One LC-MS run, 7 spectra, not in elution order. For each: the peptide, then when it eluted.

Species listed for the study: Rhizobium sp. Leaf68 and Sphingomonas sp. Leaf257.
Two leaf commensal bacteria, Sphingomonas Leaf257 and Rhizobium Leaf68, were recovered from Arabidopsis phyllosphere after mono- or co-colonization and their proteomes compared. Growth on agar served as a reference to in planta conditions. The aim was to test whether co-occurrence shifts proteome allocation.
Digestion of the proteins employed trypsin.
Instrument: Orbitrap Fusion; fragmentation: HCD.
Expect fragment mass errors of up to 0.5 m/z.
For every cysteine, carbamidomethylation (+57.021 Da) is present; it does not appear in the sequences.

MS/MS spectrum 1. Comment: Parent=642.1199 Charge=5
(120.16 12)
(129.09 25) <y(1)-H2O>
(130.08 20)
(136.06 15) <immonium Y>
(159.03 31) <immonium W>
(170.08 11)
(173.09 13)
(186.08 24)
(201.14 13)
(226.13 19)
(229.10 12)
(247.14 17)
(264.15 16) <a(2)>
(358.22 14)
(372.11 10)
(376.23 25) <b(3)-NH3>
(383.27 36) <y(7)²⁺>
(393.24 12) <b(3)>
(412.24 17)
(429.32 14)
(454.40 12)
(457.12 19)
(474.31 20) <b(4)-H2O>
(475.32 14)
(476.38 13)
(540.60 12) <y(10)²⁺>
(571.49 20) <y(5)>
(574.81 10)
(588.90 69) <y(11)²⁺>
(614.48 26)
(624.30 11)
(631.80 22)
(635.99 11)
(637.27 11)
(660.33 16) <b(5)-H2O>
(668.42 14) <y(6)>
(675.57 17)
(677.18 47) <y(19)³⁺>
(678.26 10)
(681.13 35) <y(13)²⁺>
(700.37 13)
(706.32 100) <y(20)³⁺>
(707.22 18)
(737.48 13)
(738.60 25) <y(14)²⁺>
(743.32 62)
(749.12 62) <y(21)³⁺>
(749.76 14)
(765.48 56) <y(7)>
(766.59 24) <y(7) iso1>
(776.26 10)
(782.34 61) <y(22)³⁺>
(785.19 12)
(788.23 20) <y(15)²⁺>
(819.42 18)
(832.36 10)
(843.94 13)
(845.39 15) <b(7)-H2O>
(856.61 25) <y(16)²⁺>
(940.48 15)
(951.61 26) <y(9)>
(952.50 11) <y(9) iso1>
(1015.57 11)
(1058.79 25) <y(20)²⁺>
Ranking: {"QYTVWGQVESGMEHVDALPKGEPPRNPGK": "99%"}
RT (min): 78.7

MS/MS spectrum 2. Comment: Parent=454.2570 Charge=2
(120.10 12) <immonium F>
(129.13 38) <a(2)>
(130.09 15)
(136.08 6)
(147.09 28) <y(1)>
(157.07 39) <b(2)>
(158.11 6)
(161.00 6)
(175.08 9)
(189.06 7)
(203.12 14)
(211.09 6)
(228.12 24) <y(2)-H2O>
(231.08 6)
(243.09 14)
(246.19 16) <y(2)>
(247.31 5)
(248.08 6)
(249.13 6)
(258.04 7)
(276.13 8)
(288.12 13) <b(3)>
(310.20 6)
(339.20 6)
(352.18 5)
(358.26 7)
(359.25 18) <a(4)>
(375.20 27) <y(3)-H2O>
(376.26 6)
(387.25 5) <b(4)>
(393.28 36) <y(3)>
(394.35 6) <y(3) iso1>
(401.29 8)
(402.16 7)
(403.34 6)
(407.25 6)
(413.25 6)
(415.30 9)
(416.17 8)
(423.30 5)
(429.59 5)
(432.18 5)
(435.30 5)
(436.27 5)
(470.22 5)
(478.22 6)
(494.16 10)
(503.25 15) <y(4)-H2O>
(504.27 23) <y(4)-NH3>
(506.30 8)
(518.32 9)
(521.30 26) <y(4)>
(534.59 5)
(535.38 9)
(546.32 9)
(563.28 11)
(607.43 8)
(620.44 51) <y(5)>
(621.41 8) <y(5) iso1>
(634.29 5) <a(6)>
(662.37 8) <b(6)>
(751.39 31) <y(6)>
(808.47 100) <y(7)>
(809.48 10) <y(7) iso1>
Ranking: {"VGMVQFVK": "99%"}
RT (min): 55.7

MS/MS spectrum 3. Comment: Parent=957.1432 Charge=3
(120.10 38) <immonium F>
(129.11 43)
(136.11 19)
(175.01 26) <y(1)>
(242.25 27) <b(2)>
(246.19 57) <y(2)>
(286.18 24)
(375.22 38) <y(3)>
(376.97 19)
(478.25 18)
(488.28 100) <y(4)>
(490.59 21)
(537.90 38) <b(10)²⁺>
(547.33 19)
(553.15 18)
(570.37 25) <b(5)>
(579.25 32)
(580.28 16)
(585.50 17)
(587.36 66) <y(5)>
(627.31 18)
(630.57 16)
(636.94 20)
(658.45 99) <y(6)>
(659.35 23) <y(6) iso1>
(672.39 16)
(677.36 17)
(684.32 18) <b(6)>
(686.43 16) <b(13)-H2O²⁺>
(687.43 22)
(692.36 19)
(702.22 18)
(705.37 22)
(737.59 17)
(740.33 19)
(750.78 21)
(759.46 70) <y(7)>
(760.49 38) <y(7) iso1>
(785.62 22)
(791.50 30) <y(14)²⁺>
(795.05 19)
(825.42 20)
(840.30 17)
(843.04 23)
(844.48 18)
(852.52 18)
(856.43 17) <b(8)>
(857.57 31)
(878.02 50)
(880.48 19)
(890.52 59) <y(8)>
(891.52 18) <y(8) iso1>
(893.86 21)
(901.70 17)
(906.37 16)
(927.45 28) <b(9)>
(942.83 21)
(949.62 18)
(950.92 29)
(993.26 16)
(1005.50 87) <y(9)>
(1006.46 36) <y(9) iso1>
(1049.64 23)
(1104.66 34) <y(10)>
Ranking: {"LKEAQNTAAM[+15.9949]LTTFNDVDMTAVIEAR": "99%"}
RT (min): 87.5

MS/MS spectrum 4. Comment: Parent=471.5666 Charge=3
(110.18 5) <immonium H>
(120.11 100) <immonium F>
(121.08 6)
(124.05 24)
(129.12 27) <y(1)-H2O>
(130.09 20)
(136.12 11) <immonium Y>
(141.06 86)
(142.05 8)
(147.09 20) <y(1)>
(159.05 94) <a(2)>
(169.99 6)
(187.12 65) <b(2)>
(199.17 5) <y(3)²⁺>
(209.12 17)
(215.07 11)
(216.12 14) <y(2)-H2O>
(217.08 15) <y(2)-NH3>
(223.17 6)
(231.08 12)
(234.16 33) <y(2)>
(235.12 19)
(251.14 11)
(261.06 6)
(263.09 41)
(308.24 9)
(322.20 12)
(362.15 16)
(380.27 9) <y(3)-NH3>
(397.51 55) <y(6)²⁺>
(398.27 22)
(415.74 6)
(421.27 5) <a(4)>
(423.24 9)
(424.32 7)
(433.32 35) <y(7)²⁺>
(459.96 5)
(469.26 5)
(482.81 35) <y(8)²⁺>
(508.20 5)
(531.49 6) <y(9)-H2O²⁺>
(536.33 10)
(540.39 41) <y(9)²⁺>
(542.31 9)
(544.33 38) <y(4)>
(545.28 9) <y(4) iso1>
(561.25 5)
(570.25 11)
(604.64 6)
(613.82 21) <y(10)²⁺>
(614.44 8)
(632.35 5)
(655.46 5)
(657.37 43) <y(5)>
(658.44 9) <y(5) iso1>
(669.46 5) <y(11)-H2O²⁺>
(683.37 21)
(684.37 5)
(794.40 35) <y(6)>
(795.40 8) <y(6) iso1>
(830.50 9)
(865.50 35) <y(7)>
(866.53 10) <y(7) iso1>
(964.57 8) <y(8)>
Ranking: {"GEFDVAHLFYSK": "99%"}
RT (min): 82.6

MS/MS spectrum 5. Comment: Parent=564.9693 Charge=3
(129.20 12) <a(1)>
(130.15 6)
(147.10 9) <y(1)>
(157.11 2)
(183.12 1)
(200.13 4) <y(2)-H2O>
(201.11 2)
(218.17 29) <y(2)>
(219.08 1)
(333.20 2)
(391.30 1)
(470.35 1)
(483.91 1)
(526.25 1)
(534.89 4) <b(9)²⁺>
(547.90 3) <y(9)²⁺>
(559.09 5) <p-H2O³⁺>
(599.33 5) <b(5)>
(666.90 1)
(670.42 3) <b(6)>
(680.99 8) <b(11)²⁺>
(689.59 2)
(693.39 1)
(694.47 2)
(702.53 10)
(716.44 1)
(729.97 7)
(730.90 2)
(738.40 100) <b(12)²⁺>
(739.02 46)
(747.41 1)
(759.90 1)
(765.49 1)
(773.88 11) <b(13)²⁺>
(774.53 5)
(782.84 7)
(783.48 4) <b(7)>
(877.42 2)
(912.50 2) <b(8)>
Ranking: {"RIVTEAIERYEDAK": "99%"}
RT (min): 41.9

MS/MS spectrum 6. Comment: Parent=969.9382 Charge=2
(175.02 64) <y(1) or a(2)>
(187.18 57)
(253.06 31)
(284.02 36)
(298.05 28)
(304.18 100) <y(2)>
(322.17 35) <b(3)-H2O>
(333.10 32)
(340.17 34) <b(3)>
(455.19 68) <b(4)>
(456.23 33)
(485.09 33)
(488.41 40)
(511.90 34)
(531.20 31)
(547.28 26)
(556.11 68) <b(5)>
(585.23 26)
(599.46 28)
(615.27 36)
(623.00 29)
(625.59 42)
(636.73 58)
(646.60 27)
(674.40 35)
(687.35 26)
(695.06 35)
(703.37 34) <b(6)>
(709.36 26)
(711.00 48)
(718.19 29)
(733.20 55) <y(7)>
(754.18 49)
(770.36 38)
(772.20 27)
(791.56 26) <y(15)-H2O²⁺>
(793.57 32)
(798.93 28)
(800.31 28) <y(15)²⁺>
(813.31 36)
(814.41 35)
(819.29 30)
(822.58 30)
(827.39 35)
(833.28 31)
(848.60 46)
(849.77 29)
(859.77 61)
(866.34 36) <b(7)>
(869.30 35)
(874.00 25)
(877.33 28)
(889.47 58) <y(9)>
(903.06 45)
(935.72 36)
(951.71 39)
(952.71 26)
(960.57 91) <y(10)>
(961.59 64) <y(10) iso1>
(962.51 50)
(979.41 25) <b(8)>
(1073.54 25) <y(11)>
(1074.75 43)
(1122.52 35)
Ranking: {"AMHDTFYLAGVEAGGDER": "99%"}
RT (min): 62.8

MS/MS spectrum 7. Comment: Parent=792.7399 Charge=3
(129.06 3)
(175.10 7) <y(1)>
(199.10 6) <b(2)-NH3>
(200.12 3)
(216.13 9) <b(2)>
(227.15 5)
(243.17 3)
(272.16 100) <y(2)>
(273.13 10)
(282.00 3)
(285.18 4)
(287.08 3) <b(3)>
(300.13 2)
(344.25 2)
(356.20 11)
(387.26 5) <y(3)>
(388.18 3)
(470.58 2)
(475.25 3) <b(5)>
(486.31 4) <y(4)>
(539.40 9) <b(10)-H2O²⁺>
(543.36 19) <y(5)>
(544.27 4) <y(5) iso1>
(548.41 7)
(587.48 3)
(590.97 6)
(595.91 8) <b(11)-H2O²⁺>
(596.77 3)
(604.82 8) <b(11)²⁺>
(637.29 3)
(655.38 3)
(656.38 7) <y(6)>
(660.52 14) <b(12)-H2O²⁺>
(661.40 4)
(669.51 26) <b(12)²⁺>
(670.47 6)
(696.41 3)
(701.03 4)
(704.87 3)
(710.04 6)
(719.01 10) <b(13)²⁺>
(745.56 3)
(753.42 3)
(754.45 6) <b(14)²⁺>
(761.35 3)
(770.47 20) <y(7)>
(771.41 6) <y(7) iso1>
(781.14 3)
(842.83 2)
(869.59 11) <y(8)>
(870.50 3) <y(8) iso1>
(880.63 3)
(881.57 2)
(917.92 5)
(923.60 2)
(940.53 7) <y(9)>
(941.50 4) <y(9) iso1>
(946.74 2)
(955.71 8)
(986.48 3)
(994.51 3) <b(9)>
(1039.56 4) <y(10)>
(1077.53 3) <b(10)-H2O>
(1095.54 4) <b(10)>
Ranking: {"TNATSKFDETIEVAVNLGVDPR": "99%"}
RT (min): 91.8